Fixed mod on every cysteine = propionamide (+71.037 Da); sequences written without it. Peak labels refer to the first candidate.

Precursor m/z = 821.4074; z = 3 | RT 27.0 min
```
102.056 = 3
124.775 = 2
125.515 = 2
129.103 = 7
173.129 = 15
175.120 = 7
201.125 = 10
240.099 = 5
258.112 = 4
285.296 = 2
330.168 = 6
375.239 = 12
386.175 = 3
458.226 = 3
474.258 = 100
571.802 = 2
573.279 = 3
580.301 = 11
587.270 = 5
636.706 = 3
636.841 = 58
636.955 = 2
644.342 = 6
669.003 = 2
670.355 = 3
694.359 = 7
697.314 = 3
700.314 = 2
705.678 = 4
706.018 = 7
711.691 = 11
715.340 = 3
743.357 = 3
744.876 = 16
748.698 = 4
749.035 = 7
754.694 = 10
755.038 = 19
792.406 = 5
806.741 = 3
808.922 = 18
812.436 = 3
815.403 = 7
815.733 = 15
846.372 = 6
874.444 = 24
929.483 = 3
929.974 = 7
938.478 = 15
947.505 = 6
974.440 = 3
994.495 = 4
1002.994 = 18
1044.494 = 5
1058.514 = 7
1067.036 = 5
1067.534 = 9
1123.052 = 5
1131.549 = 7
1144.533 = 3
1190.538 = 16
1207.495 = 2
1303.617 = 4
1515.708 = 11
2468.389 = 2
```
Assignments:
175.120	y1
375.239	y3
644.342	y6
947.505	y8
474.258	y8++
580.301	y10++
636.841	y11++
694.359	y12++
744.876	y13++
808.922	y14++
874.444	y15++
938.478	y16++
1002.994	y17++
1067.036	y18++
711.691	y18+++
1131.549	y19++
201.125	b2
330.168	b3
458.226	b4
587.270	b5
715.340	b6
846.372	b7
1190.538	b10
1303.617	b11
1515.708	b13
1044.494	b18++
1144.533	b20++
929.483	y8-H2O
929.974	y16-NH3++
994.495	y17-NH3++
1058.514	y18-NH3++
1123.052	y19-NH3++
697.314	b6-H2O
173.129	a2
815.403	precursor-H2O+++
815.733	precursor-NH3+++
240.099	internal-EQ-H2O
258.112	internal-EQ
102.056	immonium E
1067.534	y18++ iso1
Match: SLEQEQMKTDIPDFRPGDTVR
Reliability: near certain
PTMs: none
Calculated monoisotopic mass: 2461.1907 Da
Matched intensity: 82%
Bond coverage: 14 of 20
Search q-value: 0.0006
Protein match: Large ribosomal subunit protein bL19 (rplS, A0A1M6KV44)
Measured neutral mass: 2461.200 Da
Specificity: one end was not made by the enzyme
Order not shown by the fragments: S1-L2, P12-D13, F14-R15, P16-D18, T19-V20

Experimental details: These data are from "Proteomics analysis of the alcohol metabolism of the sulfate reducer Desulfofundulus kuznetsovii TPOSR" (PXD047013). Sample from Desulfofundulus sp. TPOSR. Enzyme: trypsin. Tandem mass spectra were obtained on Orbitrap Exploris 480 by means of HCD fragmentation.